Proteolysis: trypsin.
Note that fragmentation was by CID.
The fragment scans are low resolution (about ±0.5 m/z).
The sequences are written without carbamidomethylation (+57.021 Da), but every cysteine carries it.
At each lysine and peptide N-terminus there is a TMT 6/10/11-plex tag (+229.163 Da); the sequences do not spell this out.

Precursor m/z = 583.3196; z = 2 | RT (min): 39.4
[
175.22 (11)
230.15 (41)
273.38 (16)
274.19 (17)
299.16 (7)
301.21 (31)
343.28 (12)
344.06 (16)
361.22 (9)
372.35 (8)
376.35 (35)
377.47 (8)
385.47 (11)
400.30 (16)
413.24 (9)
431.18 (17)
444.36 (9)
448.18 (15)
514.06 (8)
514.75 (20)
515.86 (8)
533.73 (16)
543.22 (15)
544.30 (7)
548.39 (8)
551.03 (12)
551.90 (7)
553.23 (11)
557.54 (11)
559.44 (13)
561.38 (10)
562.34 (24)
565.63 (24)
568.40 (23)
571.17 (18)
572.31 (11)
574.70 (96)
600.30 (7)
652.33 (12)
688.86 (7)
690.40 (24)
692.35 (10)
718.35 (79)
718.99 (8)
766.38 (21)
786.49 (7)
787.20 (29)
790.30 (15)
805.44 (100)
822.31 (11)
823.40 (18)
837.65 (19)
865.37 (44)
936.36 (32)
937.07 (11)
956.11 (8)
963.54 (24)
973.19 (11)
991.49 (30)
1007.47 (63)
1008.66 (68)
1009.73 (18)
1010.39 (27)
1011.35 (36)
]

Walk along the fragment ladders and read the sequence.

The neutral mass of the precursor (m/z 583.3196, 2+) is 1164.625 Da.

y series (read from the C-terminus; start 19.018, water plus a proton):
y1 175.22: +156.20 = R
y2 361.22: +186.00 = W
y3 448.18: +86.96 = S
y5 652.33: +204.15 = possibly F + G, or G + M(+15.99)
y6 766.38: +114.05 = N
y7 865.37: +98.99 = V
From the end of the y ladder to the whole peptide (MH+): 300.26 = A with the terminal +229.16

For the b series, read from the N-terminus and start from a proton (1.007):
b1 301.21: +300.20 = A with the terminal +229.16
b2 400.30: +99.09 = V
b(n) 718.35: +318.05 = residues left unassigned
b(n) 805.44: +87.09 = S
b(n) 991.49: +186.05 = W
From: last b ion; to: whole peptide (MH+ - H2O); difference: 156.13 = R

So far the sequence reads AVN<204.15>SWR, with masses in place of the unread parts.

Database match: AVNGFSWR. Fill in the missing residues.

GF weighs 204.090, for the gap of 204.15.
The peptide's calculated mass is 1164.624 Da.

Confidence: near certain, 99%
Ions assigned: y1+ (175.22) | b1+ (301.21) | y2+ (361.22) | a2+ (372.35) | b2+ (400.30) | y3-NH3+ (431.18) | y3+ (448.18) | b4-H2O+ (553.23) | precursor-H2O++ (574.70) | y5+ (652.33) | a5+ (690.40) | b5+ (718.35) | y6+ (766.38) | b6+ (805.44) | y7+ (865.37) | a7+ (963.54) | b7+ (991.49)